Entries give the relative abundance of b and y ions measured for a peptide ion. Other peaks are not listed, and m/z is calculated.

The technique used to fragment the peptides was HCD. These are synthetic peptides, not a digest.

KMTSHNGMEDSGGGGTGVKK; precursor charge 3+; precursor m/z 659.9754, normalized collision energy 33
{147.113, 323}[y1+] {275.208, 427}[y2+] {350.166, 204}[b6++] {352.208, 229}[y8++] {378.677, 730}[b7++] {380.719, 246}[y9++] {424.235, 393}[y10++] {431.298, 184}[y4+]
{444.197, 421}[b8++] {481.749, 224}[y11++] {508.718, 307}[b9++] {566.232, 674}[b10++] {585.281, 308}[b5+] {609.748, 248}[b11++] {646.388, 373}[y7+] {703.410, 645}[y8+]
{756.346, 208}[b7+] {760.431, 999}[y9+] {765.852, 357}[y16++] {847.463, 793}[y10+] {852.359, 207}[b18++] {859.892, 409}[y18++] {925.412, 503}[y19++] {962.490, 854}[y11+]
{1091.533, 629}[y12+]

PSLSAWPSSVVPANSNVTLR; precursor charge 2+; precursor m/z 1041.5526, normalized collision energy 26
{175.119, 17}[y1+] {185.092, 20}[b2+] {288.203, 4}[y2+] {298.176, 30}[b3+] {385.208, 40}[b4+] {389.251, 17}[y3+] {456.245, 143}[b5+] {642.325, 318}[b6+]
{689.394, 10}[y6+] {720.894, 38}[y14++] {739.377, 18}[b7+] {803.437, 12}[y7+] {813.934, 100}[y15++] {826.409, 11}[b8+] {874.474, 9}[y8+] {913.441, 16}[b9+]
{949.510, 5}[y18++] {971.527, 378}[y9+] {1012.510, 30}[b10+] {1070.595, 132}[y10+] {1111.578, 100}[b11+] {1169.664, 44}[y11+] {1256.696, 34}[y12+] {1343.728, 58}[y13+]
{1440.781, 999}[y14+] {1626.860, 97}[y15+] {1697.897, 26}[y16+] {1784.929, 15}[y17+]

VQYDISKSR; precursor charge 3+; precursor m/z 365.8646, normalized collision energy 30
{175.119, 110}[y1+] {195.627, 8}[y3++] {228.134, 76}[b2+] {239.143, 50}[y4++] {262.151, 165}[y2+] {295.685, 150}[y5++] {353.198, 152}[y6++] {390.246, 206}[y3+]
{434.730, 148}[y7++] {477.278, 999}[y4+] {498.759, 15}[y8++] {506.225, 10}[b4+] {590.362, 386}[y5+] {705.389, 487}[y6+] {868.452, 55}[y7+]

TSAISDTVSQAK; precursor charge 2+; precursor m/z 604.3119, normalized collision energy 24
{147.113, 19}[y1+] {189.087, 129}[b2+] {218.150, 28}[y2+] {260.124, 289}[b3+] {346.208, 38}[y3+] {373.208, 167}[b4+] {418.211, 7}[y8++] {433.241, 113}[y4+]
{460.240, 35}[b5+] {474.753, 33}[y9++] {510.272, 62}[y10++] {532.309, 44}[y5+] {553.788, 25}[y11++] {575.267, 19}[b6+] {633.357, 87}[y6+] {676.315, 16}[b7+]
{748.384, 183}[y7+] {775.383, 13}[b8+] {835.416, 999}[y8+] {862.415, 4}[b9+] {948.500, 268}[y9+] {990.474, 5}[b10+] {1019.537, 252}[y10+] {1061.511, 9}[b11+]
{1106.569, 16}[y11+]

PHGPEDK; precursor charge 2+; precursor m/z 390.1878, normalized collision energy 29
{147.113, 435}[y1+] {235.119, 838}[b2+] {262.140, 294}[y2+] {341.661, 999}[y6++] {545.257, 956}[y5+] {682.315, 283}[y6+]

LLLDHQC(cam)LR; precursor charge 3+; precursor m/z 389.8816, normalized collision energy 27
{175.119, 79}[y1+] {227.175, 149}[b2+] {288.203, 35}[y2+] {288.650, 3}[y4++] {296.676, 1}[b5++] {340.259, 1}[b3+] {357.179, 896}[y5++] {414.693, 511}[y6++]
{448.234, 171}[y3+] {455.286, 1}[b4+] {471.235, 999}[y7++] {527.777, 638}[y8++] {576.292, 315}[y4+] {592.345, 2}[b5+] {713.351, 120}[y5+] {828.378, 138}[y6+]
{880.435, 4}[b7+] {941.462, 11}[y7+]

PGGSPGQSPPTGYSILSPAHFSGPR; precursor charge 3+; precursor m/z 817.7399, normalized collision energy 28
{155.081, 51}[b2+] {175.119, 28}[y1+] {212.103, 46}[b3+] {272.172, 22}[y2+] {299.135, 375}[b4+] {329.193, 43}[y3+] {350.680, 82}[y6++] {396.188, 28}[b5+]
{416.225, 65}[y4+] {434.725, 452}[y8++] {453.209, 19}[b6+] {478.241, 284}[y9++] {534.783, 125}[y10++] {563.294, 117}[y5+] {581.268, 160}[b7+] {591.325, 65}[y11++]
{634.841, 61}[y12++] {668.300, 282}[b8+] {700.353, 107}[y6+] {716.373, 44}[y13++] {744.883, 22}[y14++] {765.353, 26}[b9+] {771.390, 100}[y7+] {843.934, 58}[y16++]
{868.442, 999}[y8+] {892.460, 646}[y17++] {935.976, 149}[y18++] {955.474, 525}[y9+] {963.453, 53}[b11+] {1000.005, 23}[y19++] {1020.474, 85}[b12+] {1028.516, 43}[y20++]
{1068.558, 316}[y10+] {1077.042, 302}[y21++] {1177.580, 21}[y24++] {1181.643, 75}[y11+] {1183.538, 49}[b13+] {1268.675, 63}[y12+] {1270.570, 137}[b14+] {1383.654, 64}[b15+]
{1496.738, 40}[b16+] {1583.770, 32}[b17+]

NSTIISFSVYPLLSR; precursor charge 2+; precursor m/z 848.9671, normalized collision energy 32
{175.119, 98}[y1+] {202.082, 308}[b2+] {262.151, 46}[y2+] {303.130, 204}[b3+] {416.214, 108}[b4+] {585.372, 209}[y5+] {641.364, 47}[y11++] {748.430, 185}[y13++]
{748.435, 185}[y6+] {847.504, 181}[y7+] {934.536, 476}[y8+] {1081.604, 656}[y9+] {1168.636, 999}[y10+] {1281.720, 659}[y11+] {1394.804, 96}[y12+]

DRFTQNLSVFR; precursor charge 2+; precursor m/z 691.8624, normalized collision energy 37
{175.119, 405}[y1+] {272.135, 126}[b2+] {322.187, 109}[y2+] {381.680, 40}[b6++] {419.204, 17}[b3+] {421.256, 50}[y3+] {438.222, 26}[b7++] {481.738, 21}[b8++]
{508.288, 169}[y4+] {520.251, 29}[b4+] {621.372, 117}[y5+] {634.349, 999}[y10++] {648.310, 81}[b5+] {735.415, 207}[y6+] {762.353, 175}[b6+] {863.473, 180}[y7+]
{875.437, 58}[b7+] {962.469, 160}[b8+] {964.521, 270}[y8+] {1061.537, 124}[b9+] {1111.589, 289}[y9+] {1208.606, 75}[b10+]

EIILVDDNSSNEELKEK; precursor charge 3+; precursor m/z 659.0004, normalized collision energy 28
{147.113, 57}[y1+] {243.134, 300}[b2+] {276.155, 81}[y2+] {356.218, 93}[b3+] {404.250, 68}[y3+] {469.302, 18}[b4+] {517.334, 56}[y4+] {532.267, 13}[y9++]
{589.288, 84}[y10++] {646.377, 42}[y5+] {646.802, 160}[y11++] {704.315, 697}[y12++] {753.850, 999}[y13++] {810.392, 719}[y14++] {866.934, 472}[y15++] {889.463, 45}[y7+]
{976.495, 70}[y8+] {1063.527, 77}[y9+] {1177.570, 45}[y10+] {1292.596, 33}[y11+] {1407.623, 64}[y12+]

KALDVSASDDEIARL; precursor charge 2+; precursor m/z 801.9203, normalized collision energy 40
{132.102, 41}[y1+] {200.139, 316}[b2+] {288.203, 163}[y2+] {313.223, 486}[b3+] {359.240, 328}[y3+] {428.250, 397}[b4+] {472.324, 405}[y4+] {527.319, 110}[b5+]
{601.367, 999}[y5+] {614.351, 28}[b6+] {716.394, 733}[y6+] {831.421, 129}[y7+] {918.453, 326}[y8+] {989.490, 349}[y9+] {1002.474, 21}[b10+] {1076.522, 930}[y10+]
{1131.516, 29}[b11+] {1175.590, 474}[y11+] {1290.617, 380}[y12+] {1403.701, 91}[y13+] {1474.738, 54}[y14+]

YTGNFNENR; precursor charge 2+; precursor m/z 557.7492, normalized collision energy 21
{175.119, 35}[y1+] {265.118, 655}[b2+] {289.162, 107}[y2+] {322.140, 22}[b3+] {340.162, 8}[y5++] {397.183, 7}[y6++] {418.204, 80}[y3+] {425.694, 86}[y7++]
{436.183, 96}[b4+] {476.218, 273}[y8++] {532.247, 290}[y4+] {583.251, 59}[b5+] {679.316, 212}[y5+] {697.294, 14}[b6+] {793.359, 98}[y6+] {826.337, 16}[b7+]
{850.380, 999}[y7+] {940.380, 5}[b8+] {951.428, 169}[y8+]

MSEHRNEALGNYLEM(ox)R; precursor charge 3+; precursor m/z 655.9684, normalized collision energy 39
{175.119, 809}[y1+] {219.080, 181}[b2+] {322.154, 210}[y2+] {364.176, 78}[y5++] {378.166, 171}[b6++] {442.688, 999}[b7++] {451.197, 279}[y3+] {478.206, 610}[b8++]
{485.181, 42}[b4+] {534.748, 78}[b9++] {563.259, 114}[b10++] {564.281, 287}[y4+] {606.290, 54}[y10++] {620.280, 120}[b11++] {641.282, 102}[b5+] {701.812, 42}[b12++]
{755.325, 77}[b6+] {841.387, 83}[y6+] {884.368, 440}[b7+] {898.409, 163}[y7+] {955.405, 360}[b8+] {1011.493, 29}[y8+] {1068.489, 39}[b9+] {1125.511, 87}[b10+]
{1211.573, 29}[y10+] {1239.553, 106}[b11+]